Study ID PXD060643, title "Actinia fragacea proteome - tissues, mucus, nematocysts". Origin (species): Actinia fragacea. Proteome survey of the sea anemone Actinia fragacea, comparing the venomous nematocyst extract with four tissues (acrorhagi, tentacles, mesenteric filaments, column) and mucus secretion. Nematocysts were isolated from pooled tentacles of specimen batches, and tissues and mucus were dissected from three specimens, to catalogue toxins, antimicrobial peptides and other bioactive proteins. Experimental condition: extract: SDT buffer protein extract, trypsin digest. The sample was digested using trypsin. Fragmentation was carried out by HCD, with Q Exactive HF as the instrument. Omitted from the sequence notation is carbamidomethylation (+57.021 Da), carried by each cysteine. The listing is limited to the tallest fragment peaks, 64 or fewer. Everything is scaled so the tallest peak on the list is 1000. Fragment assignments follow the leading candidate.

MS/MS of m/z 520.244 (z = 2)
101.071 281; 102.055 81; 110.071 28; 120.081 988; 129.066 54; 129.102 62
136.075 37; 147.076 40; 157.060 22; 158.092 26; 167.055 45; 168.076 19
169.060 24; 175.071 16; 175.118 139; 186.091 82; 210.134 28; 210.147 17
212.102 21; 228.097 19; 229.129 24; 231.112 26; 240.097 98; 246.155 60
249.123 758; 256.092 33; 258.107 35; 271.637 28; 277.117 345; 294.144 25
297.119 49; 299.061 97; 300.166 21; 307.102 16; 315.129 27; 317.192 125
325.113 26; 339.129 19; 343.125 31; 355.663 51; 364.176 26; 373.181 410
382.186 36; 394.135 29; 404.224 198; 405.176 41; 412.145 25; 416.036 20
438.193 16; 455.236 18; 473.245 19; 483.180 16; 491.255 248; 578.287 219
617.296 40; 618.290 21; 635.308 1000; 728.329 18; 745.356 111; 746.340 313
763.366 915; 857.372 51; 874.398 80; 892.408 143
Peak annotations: 175.118 [y1 +R] | 246.155 [y2 +A] | 317.192 [y3 +A] | 404.224 [y4 +S] | 491.255 [y5 +S] | 578.287 [y6 +S] | 635.308 [y7 +G] | 763.366 [y8 +Q] | 382.186 [y8²⁺] | 892.408 [y9 +E] | 277.117 [b2 +FE] | 405.176 [b3 +Q] | 158.092 [y1-NH3] | 229.129 [y2-NH3] | 300.166 [y3-NH3] | 473.245 [y5-H2O] | 617.296 [y7-H2O] | 745.356 [y8-H2O] | 746.340 [y8-NH3] | 373.181 [y8-H2O²⁺] | 874.398 [y9-H2O] | 438.193 [y9-NH3²⁺] | 249.123 [a2] | 147.076 [internal SS-CO] | 157.060 [internal SS-H2O] | 175.071 [internal SS] | 240.097 [internal EQ-H2O] | 258.107 [internal EQ] | 297.119 [internal EQG-H2O] | 315.129 [internal EQG] | 101.071 [immonium Q] | 102.055 [immonium E] | 120.081 [immonium F]
Call: FEQGSSSAAR (confidence 99%)
Chemical formula: C42H66N14O17; Explained intensity: 87%; Bonds covered: 9 of 9